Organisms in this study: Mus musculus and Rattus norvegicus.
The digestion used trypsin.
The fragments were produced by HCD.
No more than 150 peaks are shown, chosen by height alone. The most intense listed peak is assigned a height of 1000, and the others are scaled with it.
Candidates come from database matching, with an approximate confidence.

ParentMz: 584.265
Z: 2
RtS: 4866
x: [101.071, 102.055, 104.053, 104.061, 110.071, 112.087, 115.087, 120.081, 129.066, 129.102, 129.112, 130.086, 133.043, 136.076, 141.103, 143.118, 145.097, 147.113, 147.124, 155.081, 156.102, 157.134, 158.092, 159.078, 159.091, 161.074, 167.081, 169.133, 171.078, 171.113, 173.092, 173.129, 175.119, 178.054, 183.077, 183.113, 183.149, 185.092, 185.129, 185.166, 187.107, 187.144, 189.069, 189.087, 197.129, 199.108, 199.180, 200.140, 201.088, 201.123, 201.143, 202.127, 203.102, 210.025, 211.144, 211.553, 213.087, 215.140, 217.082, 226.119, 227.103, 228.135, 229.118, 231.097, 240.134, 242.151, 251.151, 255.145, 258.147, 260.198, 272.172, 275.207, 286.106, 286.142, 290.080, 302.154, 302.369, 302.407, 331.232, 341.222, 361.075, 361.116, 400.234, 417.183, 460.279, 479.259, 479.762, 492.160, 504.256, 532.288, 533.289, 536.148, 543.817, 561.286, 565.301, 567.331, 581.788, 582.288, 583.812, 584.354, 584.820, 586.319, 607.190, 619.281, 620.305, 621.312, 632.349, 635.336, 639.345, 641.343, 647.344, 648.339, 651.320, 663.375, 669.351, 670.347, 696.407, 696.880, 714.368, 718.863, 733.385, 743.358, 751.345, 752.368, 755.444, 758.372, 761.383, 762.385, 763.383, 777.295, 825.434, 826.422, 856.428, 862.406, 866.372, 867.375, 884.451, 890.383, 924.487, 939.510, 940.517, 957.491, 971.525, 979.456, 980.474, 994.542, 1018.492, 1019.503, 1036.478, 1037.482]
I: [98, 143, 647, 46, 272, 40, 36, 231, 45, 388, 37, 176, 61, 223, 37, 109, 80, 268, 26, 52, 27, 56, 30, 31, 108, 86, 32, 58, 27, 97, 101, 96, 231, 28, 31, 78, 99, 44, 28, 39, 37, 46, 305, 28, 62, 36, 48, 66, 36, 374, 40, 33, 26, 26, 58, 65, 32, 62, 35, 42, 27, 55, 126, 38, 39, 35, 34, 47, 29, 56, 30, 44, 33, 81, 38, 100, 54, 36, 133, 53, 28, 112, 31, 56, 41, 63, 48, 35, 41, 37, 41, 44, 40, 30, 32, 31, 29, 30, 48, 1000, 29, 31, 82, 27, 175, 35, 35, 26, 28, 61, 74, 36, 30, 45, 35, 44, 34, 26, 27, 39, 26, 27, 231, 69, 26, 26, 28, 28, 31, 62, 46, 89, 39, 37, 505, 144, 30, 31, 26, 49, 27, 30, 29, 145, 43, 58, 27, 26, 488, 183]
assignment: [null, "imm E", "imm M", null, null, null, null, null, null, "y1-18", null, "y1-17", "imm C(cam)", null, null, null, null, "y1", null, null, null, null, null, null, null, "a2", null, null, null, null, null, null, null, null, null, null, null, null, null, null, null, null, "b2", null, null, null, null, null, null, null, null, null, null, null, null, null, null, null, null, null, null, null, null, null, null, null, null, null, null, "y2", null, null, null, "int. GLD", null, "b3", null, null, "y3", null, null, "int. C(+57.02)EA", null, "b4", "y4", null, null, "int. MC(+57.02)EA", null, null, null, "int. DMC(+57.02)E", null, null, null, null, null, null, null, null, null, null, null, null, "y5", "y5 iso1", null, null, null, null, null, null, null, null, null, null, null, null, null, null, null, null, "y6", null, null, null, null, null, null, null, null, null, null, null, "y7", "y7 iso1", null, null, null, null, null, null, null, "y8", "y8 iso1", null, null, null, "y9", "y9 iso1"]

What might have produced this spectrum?
MGLDMC(+57.02)EAIK - confident, 99%